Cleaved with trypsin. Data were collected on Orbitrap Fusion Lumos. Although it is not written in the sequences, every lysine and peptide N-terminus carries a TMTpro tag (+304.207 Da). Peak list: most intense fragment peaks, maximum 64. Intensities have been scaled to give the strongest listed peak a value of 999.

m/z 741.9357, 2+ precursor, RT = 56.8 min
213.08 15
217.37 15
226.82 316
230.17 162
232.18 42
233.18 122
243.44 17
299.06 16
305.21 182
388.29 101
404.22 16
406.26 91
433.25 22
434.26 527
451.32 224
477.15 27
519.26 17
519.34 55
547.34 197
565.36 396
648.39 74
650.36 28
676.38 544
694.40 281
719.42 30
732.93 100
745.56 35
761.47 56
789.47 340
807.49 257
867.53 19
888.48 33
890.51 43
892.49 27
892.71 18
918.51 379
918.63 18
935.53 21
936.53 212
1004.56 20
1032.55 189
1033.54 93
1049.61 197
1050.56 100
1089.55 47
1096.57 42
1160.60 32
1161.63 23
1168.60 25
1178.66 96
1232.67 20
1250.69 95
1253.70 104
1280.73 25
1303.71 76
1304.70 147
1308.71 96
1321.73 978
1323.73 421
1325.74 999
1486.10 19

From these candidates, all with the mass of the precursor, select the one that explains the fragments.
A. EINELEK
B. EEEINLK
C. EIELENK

Answer: C
Matched b and y ion counts: 6 for A, 4 for B and 12 for C.

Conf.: confident
Annotated peaks: 676.38: b3, 434.26: b1, 565.36: y2, 918.51: b5, 789.47: b4, 694.40: y3, 807.49: y4, 451.32: y1, 936.53: y5, 547.34: b2, 1049.61: y6, 1032.55: b6, 305.21: intact tag, 732.93: p-H2O^2+, 406.26: a1, 648.39: a3, 761.47: a4, 519.34: a2, 890.51: a5, 1004.56: a6